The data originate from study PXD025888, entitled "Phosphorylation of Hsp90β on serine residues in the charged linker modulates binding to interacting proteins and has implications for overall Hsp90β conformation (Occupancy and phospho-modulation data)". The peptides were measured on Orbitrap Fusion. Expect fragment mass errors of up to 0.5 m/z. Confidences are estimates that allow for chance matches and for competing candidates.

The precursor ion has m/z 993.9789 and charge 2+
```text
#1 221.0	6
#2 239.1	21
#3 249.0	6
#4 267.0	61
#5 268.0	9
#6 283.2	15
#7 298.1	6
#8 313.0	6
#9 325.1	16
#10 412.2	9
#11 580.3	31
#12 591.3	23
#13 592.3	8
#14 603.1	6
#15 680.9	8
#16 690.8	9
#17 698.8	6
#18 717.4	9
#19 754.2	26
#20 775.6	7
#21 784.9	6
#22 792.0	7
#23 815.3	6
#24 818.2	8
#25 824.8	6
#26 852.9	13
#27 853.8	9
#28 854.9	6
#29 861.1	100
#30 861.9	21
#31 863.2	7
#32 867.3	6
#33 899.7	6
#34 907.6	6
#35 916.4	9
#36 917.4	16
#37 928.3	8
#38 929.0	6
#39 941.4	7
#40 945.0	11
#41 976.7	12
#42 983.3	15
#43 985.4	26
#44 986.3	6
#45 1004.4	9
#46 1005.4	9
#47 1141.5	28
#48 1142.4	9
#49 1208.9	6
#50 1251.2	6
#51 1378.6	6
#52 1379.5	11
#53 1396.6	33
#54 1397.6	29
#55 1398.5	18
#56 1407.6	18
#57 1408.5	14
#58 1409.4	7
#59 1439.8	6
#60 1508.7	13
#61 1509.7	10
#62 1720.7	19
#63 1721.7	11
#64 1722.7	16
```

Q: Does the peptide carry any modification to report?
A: Reportable modification: yes; a heavy SILAC label on K19.

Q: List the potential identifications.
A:
* HEPVQPSAHHSAEPAEAGK[+8.0142] [99%]

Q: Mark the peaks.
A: a2 = 239.1 | b2-H2O = 249.0 | b2 = 267.0 | y3 = 283.2 | y4 = 412.2 | y6 = 580.3 | b5 = 591.3 | b5 iso1 = 592.3 | y14++ = 698.8 | b16++ = 852.9 | y17++ = 861.1 | y9 = 867.3 | y18-H2O++ = 916.4 | b9 = 983.3 | y10 = 1004.4 | y11 = 1141.5 | y11 iso1 = 1142.4 | y14-H2O = 1378.6 | y14-NH3 or a13 = 1379.5 | y14 = 1396.6 | y14 iso1 = 1397.6 | b13 = 1407.6 | b13 iso1 = 1408.5 | y17 = 1720.7 | y17 iso1 = 1721.7

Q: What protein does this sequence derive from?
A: Methyl-CpG-binding protein 2 (MECP2, P51608), residues 43 to 61.